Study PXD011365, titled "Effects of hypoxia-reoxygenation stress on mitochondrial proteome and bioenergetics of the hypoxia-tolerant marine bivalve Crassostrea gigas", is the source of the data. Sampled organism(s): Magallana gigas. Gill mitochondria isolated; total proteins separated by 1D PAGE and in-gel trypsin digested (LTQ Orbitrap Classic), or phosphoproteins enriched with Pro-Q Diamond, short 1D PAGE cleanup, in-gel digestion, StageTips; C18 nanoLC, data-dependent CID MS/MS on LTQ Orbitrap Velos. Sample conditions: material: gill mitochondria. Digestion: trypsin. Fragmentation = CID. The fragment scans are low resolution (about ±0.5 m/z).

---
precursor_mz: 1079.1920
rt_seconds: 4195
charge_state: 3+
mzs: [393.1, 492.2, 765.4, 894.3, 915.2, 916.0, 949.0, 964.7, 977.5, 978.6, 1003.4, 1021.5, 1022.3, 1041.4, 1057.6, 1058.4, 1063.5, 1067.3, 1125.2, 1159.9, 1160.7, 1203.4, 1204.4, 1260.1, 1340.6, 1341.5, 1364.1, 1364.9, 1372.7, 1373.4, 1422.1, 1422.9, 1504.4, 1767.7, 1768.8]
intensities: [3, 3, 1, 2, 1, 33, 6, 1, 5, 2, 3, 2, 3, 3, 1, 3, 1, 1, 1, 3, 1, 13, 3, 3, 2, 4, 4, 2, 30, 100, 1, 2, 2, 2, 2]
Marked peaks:
y6	765.4
y8	977.5
y17^2	1021.5
y19^2	1159.9
y20^2	1203.4
y21^2	1260.1
y23^2	1372.7
b3	393.1
b4	492.2
y8+i	978.6
Best candidate: DNYVPEISYIDQHDIIEVDPDTKEM[+15.9949]LK (90%)
Modified residues: oxidation on M25
Elemental formula: C142H219N33O51S
Matched intensity: 26%
Measured neutral mass: 3234.554 Da